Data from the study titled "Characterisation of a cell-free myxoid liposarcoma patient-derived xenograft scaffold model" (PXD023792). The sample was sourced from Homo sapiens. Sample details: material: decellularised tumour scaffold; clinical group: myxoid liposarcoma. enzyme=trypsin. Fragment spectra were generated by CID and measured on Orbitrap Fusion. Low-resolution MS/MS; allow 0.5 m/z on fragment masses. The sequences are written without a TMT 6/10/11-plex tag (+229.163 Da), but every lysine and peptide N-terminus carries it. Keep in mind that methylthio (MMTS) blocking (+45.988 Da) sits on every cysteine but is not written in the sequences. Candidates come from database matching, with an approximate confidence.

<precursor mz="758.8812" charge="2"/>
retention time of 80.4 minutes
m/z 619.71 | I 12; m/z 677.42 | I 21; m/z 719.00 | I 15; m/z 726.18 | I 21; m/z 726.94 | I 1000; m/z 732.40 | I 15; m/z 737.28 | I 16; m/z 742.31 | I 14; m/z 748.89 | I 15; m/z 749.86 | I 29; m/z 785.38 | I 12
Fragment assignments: 749.86 -> p-H2O++
Putative peptide: M(+15.99)LLEVCQFSR (low)
Measured neutral mass: 1515.748 Da